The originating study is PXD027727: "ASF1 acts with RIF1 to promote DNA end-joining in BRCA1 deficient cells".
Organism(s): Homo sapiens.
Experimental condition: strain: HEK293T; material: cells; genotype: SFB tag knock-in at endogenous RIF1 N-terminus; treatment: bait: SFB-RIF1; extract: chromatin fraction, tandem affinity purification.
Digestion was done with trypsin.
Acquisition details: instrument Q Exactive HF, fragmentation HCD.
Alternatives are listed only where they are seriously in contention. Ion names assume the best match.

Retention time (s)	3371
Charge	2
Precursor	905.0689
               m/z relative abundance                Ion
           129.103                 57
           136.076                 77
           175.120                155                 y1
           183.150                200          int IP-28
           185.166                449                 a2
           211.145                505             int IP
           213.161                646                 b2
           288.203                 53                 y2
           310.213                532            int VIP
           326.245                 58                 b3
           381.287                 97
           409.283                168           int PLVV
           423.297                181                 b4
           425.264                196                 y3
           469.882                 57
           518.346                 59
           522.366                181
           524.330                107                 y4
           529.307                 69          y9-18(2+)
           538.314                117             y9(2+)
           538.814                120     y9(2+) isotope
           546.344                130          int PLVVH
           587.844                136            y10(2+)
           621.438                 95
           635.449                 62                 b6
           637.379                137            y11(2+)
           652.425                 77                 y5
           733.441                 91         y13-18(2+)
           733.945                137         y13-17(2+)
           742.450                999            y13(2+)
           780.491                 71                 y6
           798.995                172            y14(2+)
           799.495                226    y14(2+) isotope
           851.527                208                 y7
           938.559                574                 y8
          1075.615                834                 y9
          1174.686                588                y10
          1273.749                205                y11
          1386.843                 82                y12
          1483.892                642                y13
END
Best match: LVIPLVVHSAQKVHLR, probability 99%
Bond coverage: 14 of 15 | Protein: Telomere-associated protein RIF1 (RIF1, Q5UIP0) | Position in protein: 187-202 | Protein's organism: Homo sapiens | Neutral mass: 1808.123 Da